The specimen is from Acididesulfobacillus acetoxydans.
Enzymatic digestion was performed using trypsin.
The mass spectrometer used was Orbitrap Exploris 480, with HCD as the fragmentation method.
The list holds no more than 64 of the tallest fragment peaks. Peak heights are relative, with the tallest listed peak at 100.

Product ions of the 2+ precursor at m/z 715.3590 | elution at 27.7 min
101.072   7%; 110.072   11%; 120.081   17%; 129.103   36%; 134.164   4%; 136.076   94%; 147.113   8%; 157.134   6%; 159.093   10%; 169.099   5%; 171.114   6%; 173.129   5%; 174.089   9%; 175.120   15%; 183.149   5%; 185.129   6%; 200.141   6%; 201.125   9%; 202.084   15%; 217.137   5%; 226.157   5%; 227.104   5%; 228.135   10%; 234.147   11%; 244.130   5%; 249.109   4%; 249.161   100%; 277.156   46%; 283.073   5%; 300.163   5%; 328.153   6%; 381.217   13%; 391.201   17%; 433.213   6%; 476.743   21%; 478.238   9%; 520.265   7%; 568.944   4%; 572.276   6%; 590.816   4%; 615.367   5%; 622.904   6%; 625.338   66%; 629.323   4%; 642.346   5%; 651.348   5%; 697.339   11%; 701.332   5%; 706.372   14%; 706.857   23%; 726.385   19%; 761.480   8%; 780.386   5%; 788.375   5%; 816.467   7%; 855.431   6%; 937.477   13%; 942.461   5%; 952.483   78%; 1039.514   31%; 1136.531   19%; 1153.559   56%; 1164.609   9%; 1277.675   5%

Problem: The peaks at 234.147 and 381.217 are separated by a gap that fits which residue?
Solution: The residue mass of phenylalanine (F) is 147.068, which matches the gap of 147.070.

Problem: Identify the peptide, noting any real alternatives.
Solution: YLNSPETPFFSK [confident]

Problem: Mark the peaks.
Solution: 249.161 (a2), 136.076 (immonium Y), 952.483 (y8), 625.338 (y5), 1153.559 (y10), 277.156 (b2), 129.103 (y1-H2O), 1039.514 (y9), 476.743 (y8++), 1136.531 (y10-NH3), 726.385 (y6), 120.081 (immonium F), 391.201 (b3), 202.084 (internal-NS), 381.217 (y3), 234.147 (y2), 228.135 (internal-LN), 478.238 (b4), 174.089 (internal-NS-CO), 147.113 (y1), 520.265 (y9++), 328.153 (internal-PET), 855.431 (y7), 572.276 (internal-PETPF), 200.141 (internal-LN-CO), 227.104 (internal-PE)

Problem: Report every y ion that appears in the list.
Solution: y1, y2, y3, y5, y6, y7, y8, y9 and y10.

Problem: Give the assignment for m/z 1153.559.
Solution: m/z 1153.559 is identified as y10, representing the last 10 residues (NSPETPFFSK), charge 1+.